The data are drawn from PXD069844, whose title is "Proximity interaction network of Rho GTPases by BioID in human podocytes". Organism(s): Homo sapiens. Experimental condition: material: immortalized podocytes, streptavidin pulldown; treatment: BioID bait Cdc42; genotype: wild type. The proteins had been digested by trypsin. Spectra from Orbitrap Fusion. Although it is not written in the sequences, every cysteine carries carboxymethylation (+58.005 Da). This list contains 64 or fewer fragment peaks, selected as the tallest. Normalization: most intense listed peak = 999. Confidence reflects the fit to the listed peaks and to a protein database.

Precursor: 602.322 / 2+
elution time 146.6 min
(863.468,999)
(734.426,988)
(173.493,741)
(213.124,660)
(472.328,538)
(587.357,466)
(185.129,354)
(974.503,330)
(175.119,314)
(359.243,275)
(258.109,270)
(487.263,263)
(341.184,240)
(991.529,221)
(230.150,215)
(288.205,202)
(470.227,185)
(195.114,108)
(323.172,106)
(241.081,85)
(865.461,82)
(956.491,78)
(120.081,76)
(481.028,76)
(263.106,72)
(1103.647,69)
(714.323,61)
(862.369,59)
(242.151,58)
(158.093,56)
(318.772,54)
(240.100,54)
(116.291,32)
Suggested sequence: [Formyl]-ALQEFDLALR 0.85
Mods: formylation on the N-terminus
Chemical formula: C54H86N14O17
From protein: Probable ATP-dependent RNA helicase DDX27 (DDX27, Q96GQ7)
Taxon: Homo sapiens
Neutral mass: 1202.629 Da
Residues the ladder does not order: A1-L2
Explained peaks: 120.081 = imm(F), 158.093 = y1-NH3, 175.119 = y1, 185.129 = a2, 195.114 = b2-H2O, 213.124 = b2, 240.100 = internal-QE-H2O, 242.151 = internal-LQ, 258.109 = internal-QE, 263.106 = internal-FD, 288.205 = y2, 323.172 = b3-H2O, 341.184 = b3, 359.243 = y3, 470.227 = b4, 472.328 = y4, 487.263 = y8-H2O++, 587.357 = y5, 734.426 = y6, 863.468 = y7, 974.503 = y8-NH3, 991.529 = y8